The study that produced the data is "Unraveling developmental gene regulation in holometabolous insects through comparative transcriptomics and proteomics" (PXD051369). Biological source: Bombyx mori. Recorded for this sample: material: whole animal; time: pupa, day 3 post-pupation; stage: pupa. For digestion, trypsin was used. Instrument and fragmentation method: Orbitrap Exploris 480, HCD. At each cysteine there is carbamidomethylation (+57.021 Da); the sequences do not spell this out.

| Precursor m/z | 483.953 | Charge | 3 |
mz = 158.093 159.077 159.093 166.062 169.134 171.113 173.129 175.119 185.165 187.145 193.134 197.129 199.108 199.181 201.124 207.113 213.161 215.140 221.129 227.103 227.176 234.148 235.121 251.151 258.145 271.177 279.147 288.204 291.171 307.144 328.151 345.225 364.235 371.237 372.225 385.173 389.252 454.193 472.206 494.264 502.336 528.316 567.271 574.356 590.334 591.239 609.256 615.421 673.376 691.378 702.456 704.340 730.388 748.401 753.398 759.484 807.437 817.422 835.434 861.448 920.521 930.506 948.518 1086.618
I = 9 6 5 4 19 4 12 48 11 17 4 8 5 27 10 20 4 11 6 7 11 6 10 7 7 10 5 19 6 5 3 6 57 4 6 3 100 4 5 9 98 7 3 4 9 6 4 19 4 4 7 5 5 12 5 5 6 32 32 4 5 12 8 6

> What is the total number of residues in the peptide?
Its length is 13 residues.

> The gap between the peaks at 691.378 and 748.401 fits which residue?
The interval measures 57.023 and matches glycine (G), residue mass 57.021.

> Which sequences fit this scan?
  IIHPETGSLLTLR (almost certain)

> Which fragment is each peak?
158.093 = y1-17, 159.077 = int(TG), 173.129 = int(SL-28), 175.119 = y1, 187.145 = int(LT-28), 197.129 = int(LT-18), 199.108 = int(PE-28), 199.181 = a2, 201.124 = int(SL), 215.140 = int(LT), 227.103 = int(PE), 227.176 = b2, 235.121 = int(HP), 251.151 = int(IH), 258.145 = int(GSL), 271.177 = y2-17, 288.204 = y2, 328.151 = int(PET), 364.235 = b3, 372.225 = y3-17, 385.173 = int(PETG), 389.252 = y3, 472.206 = int(PETGS), 502.336 = y4, 590.334 = b5, 615.421 = y5, 673.376 = b6-18, 691.378 = b6, 702.456 = y6, 730.388 = b7-18, 748.401 = b7, 807.437 = a8, 817.422 = b8-18, 835.434 = b8, 920.521 = a9, 930.506 = b9-18, 948.518 = b9, 1086.618 = y10

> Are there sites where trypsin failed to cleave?
Zero.

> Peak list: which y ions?
y1, y2, y3, y4, y5, y6 and y10.